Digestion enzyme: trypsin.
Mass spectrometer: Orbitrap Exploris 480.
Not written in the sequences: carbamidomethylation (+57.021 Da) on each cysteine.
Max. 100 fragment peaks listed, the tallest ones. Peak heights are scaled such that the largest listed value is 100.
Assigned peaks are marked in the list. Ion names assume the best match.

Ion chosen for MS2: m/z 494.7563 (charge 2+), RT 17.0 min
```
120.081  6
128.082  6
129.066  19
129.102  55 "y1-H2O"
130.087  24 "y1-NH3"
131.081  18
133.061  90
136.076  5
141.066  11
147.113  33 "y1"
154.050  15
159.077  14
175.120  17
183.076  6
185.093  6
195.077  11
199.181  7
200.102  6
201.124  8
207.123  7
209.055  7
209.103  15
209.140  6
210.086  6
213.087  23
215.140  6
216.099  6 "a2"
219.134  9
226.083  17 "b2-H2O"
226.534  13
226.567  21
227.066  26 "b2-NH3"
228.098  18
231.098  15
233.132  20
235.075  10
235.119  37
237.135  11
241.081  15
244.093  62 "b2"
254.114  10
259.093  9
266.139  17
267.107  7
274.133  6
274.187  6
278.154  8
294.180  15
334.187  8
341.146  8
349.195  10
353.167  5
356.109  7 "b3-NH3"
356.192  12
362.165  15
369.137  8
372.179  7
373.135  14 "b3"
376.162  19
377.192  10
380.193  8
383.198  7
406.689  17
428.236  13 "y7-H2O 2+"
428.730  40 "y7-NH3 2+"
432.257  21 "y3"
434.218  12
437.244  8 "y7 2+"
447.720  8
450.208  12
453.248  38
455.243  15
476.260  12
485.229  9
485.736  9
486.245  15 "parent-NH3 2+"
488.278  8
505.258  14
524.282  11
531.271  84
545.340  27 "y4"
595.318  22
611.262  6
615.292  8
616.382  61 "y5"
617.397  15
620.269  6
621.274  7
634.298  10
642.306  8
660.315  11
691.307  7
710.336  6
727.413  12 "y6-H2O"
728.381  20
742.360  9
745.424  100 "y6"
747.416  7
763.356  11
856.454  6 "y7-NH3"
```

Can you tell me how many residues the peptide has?
It contains 8 residues.

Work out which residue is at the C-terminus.
It is lysine (K).

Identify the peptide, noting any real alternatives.
1) DQEAIREK | firm

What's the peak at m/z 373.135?
The signal at m/z 373.135 corresponds to b3, namely the first 3 residues (DQE), charge 1+.

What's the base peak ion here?
It is y6 at m/z 745.424: the last 6 residues (EAIREK), charge 1+.

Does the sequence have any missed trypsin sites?
No cut occurred after R6, so the count is 1.